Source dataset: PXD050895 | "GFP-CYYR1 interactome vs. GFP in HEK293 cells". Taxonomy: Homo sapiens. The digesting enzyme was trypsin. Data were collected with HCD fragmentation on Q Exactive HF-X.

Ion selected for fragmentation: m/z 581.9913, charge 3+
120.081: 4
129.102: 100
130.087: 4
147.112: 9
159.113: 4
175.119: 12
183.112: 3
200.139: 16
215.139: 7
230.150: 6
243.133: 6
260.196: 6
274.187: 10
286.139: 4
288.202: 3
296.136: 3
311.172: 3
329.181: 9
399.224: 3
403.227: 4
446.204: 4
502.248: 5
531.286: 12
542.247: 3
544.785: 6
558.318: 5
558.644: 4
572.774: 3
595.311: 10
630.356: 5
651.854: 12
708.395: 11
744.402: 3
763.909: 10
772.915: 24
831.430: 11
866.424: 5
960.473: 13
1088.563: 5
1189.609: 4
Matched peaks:
y1 175.119
y2 274.187
y3 403.227
y4 531.286
y5 630.356
y6 744.402
y7 831.430
y8 960.473
y9 1088.563
y9 2+ 544.785
y10 1189.609
y10 2+ 595.311
y11 2+ 651.854
y12 2+ 708.395
y13 2+ 772.915
b2 200.139
b3 329.181
y13-H2O 2+ 763.909
b2-NH3 183.112
b3-H2O 311.172
internal LT 215.139
internal TK 230.150
internal EI 243.133
Top hit: AKEILTKESNVQEVR, probability 99%
Modified residues: none; Formula: C74H130N22O26; Monoisotopic mass: 1742.9527 Da; Mass error: -0.3 ppm; Matched intensity: 55%; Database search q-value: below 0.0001; Order taken from the database: A1-K2